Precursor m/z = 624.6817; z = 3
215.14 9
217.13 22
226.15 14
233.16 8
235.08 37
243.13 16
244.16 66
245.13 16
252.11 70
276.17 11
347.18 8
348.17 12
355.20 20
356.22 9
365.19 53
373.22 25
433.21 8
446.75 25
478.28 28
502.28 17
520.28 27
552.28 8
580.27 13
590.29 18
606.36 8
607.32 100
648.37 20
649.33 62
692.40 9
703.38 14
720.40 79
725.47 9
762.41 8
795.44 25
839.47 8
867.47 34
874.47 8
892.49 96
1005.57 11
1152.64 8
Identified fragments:
244.16  y2 +PK
648.37  y5 +KFE
795.44  y6 +F
892.49  y7 +P
446.75  y7++
1005.57  y8 +L
1152.64  y9 +F
252.11  b2 +NH
365.19  b3 +L
478.28  b4 +L
607.32  b5 +E
720.40  b6 +I
867.47  b7 +F
226.15  y2-H2O
355.20  y3-H2O
874.47  y7-H2O
235.08  b2-NH3
347.18  b3-H2O
348.17  b3-NH3
590.29  b5-NH3
703.38  b6-NH3
692.40  a6
839.47  a7
215.14  int LE-CO
217.13  int PF-CO
243.13  int LE
245.13  int PF
276.17  int FK
356.22  int LLE
373.22  int PFK
552.28  int FKFE
649.33  int PFKFE
Proposed sequence: NHLLEIFLPFKFEPK (confidence 99%)
Modified residues: none; Molecular formula: C93H138N20O21; Calculated mass: 1871.0345 Da; Error: -6.0 ppm; Organism: Flavobacterium johnsoniae; Order not fixed by the main ion series: N1-H2, K11-E13, P14-K15

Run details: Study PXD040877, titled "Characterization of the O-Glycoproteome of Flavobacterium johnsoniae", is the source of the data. Origin (species): Flavobacterium johnsoniae UW101. Protein digestion was performed with trypsin. Data were collected on Orbitrap Fusion Lumos.